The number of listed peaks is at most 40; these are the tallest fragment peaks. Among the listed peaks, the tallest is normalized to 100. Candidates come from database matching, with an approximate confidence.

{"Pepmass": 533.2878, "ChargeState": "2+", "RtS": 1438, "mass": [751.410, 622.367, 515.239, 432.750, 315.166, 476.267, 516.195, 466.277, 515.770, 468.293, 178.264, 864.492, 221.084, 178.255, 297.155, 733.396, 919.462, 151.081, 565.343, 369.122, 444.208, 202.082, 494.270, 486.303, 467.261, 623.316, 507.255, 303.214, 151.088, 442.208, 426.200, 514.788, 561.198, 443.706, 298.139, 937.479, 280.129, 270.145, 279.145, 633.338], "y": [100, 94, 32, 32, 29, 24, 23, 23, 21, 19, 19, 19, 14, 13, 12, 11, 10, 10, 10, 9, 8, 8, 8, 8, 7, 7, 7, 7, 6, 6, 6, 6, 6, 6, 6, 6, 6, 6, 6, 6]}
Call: NSIEGVYRK, 0.99
Molecular formula: C46H76N14O15
Theoretical neutral mass: 1064.5615 Da
Precursor error: -0.4 ppm
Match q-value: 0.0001
Protein match: Anaphase-promoting complex subunit 5 (ANAPC5, Q9UJX4)
Position in protein: 539-547
Taxon: Homo sapiens
Measured neutral mass: 1064.561 Da
Residues the ladder does not order: none
Fragment matches: 202.082 [b2+] | 297.155 [b3-H2O+] | 298.139 [b3-NH3+] | 303.214 [y2+] | 315.166 [b3+] | 426.200 [b4-H2O+] | 432.750 [y7++] | 444.208 [b4+] | 466.277 [y3+] | 467.261 [y8-H2O++] | 476.267 [y8++] | 565.343 [y4+] | 622.367 [y5+] | 733.396 [y6-H2O+] | 751.410 [y6+] | 864.492 [y7+] | 919.462 [b8+]

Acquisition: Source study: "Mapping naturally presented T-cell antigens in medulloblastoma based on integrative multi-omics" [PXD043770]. Sample: Homo sapiens. Recorded for this sample: material: brain tumor tissue; clinical group: medulloblastoma; extract: HLA class I immunoprecipitation (W6/32). Take into account that no protease digestion was applied to these peptides. Tandem mass spectra were obtained on Orbitrap Fusion Lumos by means of CID fragmentation.